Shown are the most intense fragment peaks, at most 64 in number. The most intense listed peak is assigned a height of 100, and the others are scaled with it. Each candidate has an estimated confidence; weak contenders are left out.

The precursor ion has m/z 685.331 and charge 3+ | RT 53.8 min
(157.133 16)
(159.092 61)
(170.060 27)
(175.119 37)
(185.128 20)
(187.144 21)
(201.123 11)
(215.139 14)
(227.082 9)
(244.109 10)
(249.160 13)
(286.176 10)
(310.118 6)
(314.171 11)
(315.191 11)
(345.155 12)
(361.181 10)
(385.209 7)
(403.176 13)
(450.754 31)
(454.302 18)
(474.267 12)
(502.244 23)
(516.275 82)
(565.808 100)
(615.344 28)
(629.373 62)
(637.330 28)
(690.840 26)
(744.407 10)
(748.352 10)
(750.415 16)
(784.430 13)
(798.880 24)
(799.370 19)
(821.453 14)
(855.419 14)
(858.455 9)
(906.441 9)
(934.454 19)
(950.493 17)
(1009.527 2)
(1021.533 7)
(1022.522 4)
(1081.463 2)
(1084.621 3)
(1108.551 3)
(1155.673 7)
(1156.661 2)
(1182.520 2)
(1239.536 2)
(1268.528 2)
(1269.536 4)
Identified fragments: 175.119 -> y1 +R, 629.373 -> y5, 315.191 -> y5^2+, 744.407 -> y6 +D, 450.754 -> y7^2+ +R, 516.275 -> y8^2+ +M, 565.808 -> y9^2+ +V, 615.344 -> y10^2+ +V, 690.840 -> y11^2+ +C[Trioxidation], 748.352 -> y12^2+ +D, 798.880 -> y13^2+ +T, 855.419 -> y14^2+ +L, 934.454 -> y16^2+ +GT, 244.109 -> b2 +WG, 345.155 -> b3 +T, 187.144 -> internal-TL-CO, 215.139 -> internal-TL, 403.176 -> internal-MRD, 502.244 -> internal-VMRD, 159.092 -> imm W
Best hit: WGTLTDC[Trioxidation]VVMRDPQTKR
P(correct): 90%
PTMs: trioxidation on C7; Chemical formula: C85H140N26O29S2; Calculated mass: 2052.9721 Da; Intensity explained: 64%; Bond coverage: 13 of 16; Observed mass: 2052.971 Da; Order taken from the database: P13-K16

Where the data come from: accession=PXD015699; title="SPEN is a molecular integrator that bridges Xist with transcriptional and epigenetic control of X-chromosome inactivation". Sample species: Mus musculus. Nuclear extracts from 50 million cells, sonication and Benzonase digestion, overnight GFP-trap magnetic agarose immunoprecipitation, five washes. Sample conditions: material: nuclear extract; extract: GFP-trap immunoprecipitate. Digestion protease: trypsin. Spectra were acquired by HCD fragmentation; the instrument was Q Exactive HF-X.